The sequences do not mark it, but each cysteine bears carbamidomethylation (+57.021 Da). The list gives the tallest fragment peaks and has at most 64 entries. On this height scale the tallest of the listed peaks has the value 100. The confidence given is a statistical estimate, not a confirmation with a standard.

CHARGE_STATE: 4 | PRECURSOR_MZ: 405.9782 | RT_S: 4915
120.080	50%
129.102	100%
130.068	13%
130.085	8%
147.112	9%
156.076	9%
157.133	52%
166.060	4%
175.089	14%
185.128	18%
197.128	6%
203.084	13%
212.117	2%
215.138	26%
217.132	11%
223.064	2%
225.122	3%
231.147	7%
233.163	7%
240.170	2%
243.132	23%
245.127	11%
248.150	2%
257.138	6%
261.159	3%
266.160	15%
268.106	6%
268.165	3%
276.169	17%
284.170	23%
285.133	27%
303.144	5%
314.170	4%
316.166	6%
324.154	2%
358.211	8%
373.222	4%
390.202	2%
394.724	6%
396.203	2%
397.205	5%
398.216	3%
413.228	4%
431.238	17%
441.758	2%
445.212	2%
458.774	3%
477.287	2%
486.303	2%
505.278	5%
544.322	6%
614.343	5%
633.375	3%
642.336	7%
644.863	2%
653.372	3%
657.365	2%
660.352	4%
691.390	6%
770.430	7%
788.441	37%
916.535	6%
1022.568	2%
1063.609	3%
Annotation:
* 147.112 = y1 +K
* 284.170 = y2 +H
* 431.238 = y3 +F
* 544.322 = y4 +I
* 691.390 = y5 +F
* 788.441 = y6 +P
* 394.724 = y6^2
* 916.535 = y7 +K
* 458.774 = y7^2
* 1063.609 = y8 +F
* 653.372 = y10^2 +EL
* 203.084 = b2 +MA
* 316.166 = b3 +L
* 445.212 = b4 +E
* 129.102 = y1-H2O
* 130.085 = y1-NH3
* 266.160 = y2-H2O
* 413.228 = y3-H2O
* 175.089 = a2
* 314.170 = internal ALE
* 358.211 = internal PFI
* 373.222 = internal FKP
* 390.202 = internal ELF
* 398.216 = internal IFH
* 486.303 = internal LFKP
* 505.278 = internal PFIF
* 642.336 = internal PFIFH
* 120.080 = immonium F
Putative peptide: MALELFKPFIFHK
Probability correct: 0.99
Next best: none found
Modified residues: none
Precursor mass error: -3.8 ppm
Share of listed intensity explained: 55%
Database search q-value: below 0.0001
Measured neutral mass: 1619.884 Da
Stretches of unproven order: M1-A2

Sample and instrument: Sample organism: Nitrospira moscoviensis. Experimental condition: run type: fraction series; strain: M-1; genome: NZ_CP011801.1; material: cells; medium: NOB mineral salts medium with nitrite; setting: membrane bioreactor, steady state; extract: soluble protein fraction, high pH reversed-phase fractionated; fraction: high pH fraction 8. Protein digestion was performed with trypsin. These spectra were measured on Q Exactive.